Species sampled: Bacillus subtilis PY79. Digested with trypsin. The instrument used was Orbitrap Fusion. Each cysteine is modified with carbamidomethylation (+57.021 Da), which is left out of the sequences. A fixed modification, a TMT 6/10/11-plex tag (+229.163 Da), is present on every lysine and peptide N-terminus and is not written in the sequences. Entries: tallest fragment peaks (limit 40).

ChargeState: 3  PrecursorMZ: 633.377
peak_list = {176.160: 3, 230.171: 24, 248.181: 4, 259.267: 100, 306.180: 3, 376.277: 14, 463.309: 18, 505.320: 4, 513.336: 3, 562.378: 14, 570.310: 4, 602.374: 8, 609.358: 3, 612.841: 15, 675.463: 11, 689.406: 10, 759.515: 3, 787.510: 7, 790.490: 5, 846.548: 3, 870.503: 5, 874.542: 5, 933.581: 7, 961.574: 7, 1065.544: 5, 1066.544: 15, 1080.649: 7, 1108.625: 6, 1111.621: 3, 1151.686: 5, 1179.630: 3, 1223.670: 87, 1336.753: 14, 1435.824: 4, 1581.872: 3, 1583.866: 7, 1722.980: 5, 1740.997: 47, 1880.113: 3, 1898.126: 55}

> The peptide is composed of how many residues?
The peptide has 11 residues.

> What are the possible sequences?
AKESSFDIVSK
ID confidence: 99%

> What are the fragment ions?
mz,ion
230.171,tag ion
376.277,y(1)+
463.309,y(2)+
562.378,y(3)+
675.463,y(4)+
759.515,a(3)+
787.510,b(3)+
790.490,y(5)+
846.548,a(4)+
874.542,b(4)+
933.581,a(5)+
961.574,b(5)+
1111.621,y(8)+
1223.670,b(7)+
1336.753,b(8)+
1435.824,b(9)+
1898.126,prec+

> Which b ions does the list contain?
b3, b4, b5, b7, b8 and b9.

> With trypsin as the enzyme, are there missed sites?
The count is 1, after K2.

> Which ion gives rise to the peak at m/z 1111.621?
That's y(8)+ at m/z 1111.621, in other words the last 8 residues (SSFDIVSK), charge 1+.

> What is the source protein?
Nucleotide-binding protein BSU11020 (yitK, O06746), residues 2 to 12.